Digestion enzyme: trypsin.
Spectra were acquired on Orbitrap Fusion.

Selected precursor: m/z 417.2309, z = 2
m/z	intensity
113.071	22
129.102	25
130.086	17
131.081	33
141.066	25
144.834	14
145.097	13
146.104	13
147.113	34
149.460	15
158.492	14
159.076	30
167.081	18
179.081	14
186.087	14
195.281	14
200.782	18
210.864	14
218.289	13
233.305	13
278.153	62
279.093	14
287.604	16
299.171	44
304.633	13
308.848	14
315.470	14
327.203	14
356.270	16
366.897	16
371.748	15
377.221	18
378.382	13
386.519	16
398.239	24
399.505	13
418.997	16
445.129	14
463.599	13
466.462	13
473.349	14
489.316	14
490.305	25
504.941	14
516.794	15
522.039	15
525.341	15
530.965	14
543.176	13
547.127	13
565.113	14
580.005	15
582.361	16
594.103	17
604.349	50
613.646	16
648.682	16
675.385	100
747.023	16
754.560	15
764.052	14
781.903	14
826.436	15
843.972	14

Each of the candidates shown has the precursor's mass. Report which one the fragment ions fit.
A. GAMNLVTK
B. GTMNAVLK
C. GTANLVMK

Choice C, GTANLVMK.

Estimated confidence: very strong, 99%
Peaks accounted for: 147.113 (y1 +K) | 278.153 (y2 +M) | 377.221 (y3 +V) | 490.305 (y4 +L) | 604.349 (y5 +N) | 675.385 (y6 +A) | 159.076 (b2 +GT) | 129.102 (y1-H2O) | 130.086 (y1-NH3) | 141.066 (b2-H2O) | 131.081 (a2) | 299.171 (internal ANL) | 327.203 (internal NLV) | 398.239 (internal ANLV)